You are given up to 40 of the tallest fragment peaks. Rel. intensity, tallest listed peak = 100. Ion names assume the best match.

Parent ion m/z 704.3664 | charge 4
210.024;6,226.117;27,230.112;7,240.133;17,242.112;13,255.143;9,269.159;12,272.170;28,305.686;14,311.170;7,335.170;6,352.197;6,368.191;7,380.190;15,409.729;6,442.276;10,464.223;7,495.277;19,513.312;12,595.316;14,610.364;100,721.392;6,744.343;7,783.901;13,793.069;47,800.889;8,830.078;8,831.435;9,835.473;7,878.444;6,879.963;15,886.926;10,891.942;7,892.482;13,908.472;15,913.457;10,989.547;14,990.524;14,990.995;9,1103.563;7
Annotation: 226.117 is int. PQ, 230.112 is int. AAS, 240.133 is int. APA, 242.112 is b(3)-H2O, 255.143 is y(2)-NH3, 272.170 is y(2), 305.686 is y(6)++, 311.170 is int. APAA, 380.190 is int. PQPG, 409.729 is y(8)-NH3++, 442.276 is y(4), 464.223 is int. PAASH, 495.277 is y(10)++, 513.312 is y(5), 610.364 is y(6), 721.392 is y(7)-NH3, 835.473 is y(8), 913.457 is b(20)++, 989.547 is y(10)
Call: STAPAASHPAGKPQPGPTTAPGPQPAGLPR
Assignment confidence: weak
Lower-ranked matches: nothing close
Observed mass: 2813.436 Da

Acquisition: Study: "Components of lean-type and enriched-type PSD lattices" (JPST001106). Sample conditions: organism: Rattus norvegicus. Digestion was done with trypsin. MS/MS on Q Exactive, fragmentation by HCD.